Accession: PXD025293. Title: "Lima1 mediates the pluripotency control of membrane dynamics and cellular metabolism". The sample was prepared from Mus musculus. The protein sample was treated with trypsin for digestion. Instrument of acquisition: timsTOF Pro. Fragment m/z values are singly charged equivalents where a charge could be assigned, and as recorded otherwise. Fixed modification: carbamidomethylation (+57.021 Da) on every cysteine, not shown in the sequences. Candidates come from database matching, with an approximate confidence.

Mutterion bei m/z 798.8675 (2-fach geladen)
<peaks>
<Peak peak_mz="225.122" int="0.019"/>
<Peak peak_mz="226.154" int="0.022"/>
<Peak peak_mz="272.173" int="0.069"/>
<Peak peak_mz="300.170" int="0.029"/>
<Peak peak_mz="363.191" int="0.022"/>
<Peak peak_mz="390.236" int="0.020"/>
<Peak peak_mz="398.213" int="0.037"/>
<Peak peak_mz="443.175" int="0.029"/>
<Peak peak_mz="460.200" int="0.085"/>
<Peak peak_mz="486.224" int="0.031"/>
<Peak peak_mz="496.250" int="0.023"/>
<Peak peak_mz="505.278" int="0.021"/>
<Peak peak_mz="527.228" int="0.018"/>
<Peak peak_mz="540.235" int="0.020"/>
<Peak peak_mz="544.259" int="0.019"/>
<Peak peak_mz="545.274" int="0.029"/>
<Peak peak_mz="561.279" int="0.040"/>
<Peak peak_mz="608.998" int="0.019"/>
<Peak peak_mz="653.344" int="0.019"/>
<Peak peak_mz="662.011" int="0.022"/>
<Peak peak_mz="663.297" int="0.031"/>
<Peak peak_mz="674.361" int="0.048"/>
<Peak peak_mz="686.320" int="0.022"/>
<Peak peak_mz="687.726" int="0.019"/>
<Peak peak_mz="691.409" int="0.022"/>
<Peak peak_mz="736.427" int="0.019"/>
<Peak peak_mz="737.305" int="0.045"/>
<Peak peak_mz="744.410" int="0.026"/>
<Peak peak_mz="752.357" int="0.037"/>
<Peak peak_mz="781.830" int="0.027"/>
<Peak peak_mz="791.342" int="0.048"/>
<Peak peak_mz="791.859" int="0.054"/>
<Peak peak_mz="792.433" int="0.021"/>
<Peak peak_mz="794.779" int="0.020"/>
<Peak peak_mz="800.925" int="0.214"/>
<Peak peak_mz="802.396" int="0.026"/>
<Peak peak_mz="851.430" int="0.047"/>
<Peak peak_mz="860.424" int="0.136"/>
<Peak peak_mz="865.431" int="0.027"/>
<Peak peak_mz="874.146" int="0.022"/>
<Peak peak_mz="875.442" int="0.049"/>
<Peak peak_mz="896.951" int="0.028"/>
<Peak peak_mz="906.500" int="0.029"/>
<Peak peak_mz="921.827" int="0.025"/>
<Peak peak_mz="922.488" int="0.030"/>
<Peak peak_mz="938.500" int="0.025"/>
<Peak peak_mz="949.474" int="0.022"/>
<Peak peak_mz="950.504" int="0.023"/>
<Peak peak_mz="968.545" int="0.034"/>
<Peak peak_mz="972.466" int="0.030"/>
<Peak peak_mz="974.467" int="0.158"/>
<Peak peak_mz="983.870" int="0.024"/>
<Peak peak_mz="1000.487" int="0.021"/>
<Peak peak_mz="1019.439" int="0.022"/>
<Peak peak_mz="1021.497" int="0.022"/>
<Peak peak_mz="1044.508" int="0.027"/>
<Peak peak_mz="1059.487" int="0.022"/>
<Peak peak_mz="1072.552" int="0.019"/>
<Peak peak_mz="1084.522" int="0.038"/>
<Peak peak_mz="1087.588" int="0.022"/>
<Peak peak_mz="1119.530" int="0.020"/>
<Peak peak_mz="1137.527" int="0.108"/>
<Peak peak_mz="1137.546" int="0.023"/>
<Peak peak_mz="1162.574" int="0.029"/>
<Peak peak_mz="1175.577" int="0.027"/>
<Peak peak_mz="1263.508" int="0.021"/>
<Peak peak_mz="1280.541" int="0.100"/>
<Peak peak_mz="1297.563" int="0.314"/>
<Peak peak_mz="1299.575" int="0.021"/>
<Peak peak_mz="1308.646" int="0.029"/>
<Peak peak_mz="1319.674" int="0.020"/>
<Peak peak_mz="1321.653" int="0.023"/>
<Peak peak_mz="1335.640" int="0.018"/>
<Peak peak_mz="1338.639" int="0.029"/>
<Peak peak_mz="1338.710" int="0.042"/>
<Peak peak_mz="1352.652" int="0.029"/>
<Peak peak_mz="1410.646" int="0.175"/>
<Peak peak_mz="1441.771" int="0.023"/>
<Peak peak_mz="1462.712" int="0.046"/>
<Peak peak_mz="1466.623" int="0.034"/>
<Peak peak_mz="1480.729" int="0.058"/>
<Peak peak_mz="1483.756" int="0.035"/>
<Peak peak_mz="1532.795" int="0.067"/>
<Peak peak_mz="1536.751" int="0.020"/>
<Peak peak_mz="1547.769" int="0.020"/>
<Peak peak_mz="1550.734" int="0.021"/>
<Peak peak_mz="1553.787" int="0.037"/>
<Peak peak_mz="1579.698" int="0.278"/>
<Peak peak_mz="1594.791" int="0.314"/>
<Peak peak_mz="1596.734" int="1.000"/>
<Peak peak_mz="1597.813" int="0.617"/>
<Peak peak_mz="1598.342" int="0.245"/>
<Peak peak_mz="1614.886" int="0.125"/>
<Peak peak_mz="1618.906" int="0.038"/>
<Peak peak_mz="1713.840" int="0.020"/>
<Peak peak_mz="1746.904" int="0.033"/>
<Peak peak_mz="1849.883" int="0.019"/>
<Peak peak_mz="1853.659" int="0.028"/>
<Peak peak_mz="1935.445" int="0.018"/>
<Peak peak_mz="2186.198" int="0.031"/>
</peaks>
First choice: WLCYNGEIYNHK
Chance of being right: 0.99
Formula: C73H101N19O20S
Calculated mass: 1595.7191 Da
Precursor mass error: +0.8 ppm
Matched intensity: 22%
Protein: Asparagine synthetase [glutamine-hydrolyzing] (Asns, Q61024)
Species: Mus musculus
Measured neutral mass: 1595.720 Da
Identified fragments: 272.173 -> a2, 300.170 -> b2, 398.213 -> y3, 460.200 -> b3, 561.279 -> y4, 674.361 -> y5, 737.305 -> b5, 860.424 -> y7, 974.467 -> y8, 1119.530 -> y9-H2O, 1137.527 -> y9, 1280.541 -> y10-NH3, 1297.563 -> y10, 1410.646 -> y11